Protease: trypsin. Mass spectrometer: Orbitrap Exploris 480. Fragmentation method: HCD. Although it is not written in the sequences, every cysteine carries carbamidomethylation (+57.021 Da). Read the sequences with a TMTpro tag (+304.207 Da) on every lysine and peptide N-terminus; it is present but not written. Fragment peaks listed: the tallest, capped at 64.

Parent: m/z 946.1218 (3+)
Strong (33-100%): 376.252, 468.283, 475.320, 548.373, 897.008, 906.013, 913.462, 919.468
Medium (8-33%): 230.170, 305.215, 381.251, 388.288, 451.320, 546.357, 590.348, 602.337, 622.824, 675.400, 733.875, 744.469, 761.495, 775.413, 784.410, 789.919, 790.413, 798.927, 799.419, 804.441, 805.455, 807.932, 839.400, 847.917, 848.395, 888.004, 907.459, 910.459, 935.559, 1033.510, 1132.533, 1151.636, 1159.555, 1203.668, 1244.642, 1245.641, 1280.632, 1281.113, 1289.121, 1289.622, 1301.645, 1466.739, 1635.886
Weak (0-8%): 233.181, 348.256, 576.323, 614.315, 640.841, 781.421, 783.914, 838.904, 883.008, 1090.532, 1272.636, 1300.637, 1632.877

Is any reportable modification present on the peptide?
Yes. Reportable: phosphorylation on S9.

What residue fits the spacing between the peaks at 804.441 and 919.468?
Between the peaks lies a gap of 115.027, matching aspartate (D), for which the residue mass is 115.027.

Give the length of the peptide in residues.
21 residues.

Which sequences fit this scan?
AVAEEDNGS(+79.97)IGEETDSSPGRK
Certainty: very high, 99%

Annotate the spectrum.
intact tag (305.215) | a(1) (348.256) | b(1) (376.252) | y(4)^2 (381.251) | y(1) (451.320) | y(6)^2 (468.283) | b(2) (475.320) | b(3) (546.357) | y(8)^2 (576.323) | y(9)^2 (640.841) | b(4) (675.400) | y(11)^2 (733.875) | y(4)-NH3 (744.469) | y(4) (761.495) | y(12)^2 (790.413) | b(5) (804.441) | y(15)-H3PO4^2 (910.459) | precursor-H3PO4^3 (913.462) | b(6) (919.468) | y(6) (935.559) | b(7) (1033.510) | b(8) (1090.532) | y(19)-H3PO4^2 (1132.533) | y(8) (1151.636) | b(9)-H3PO4 (1159.555) | b(10)-H3PO4 (1272.636) | y(11) (1466.739)

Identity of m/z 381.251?
At m/z 381.251: y(4)^2, corresponding to the last 4 residues (PGRK), charge 2+.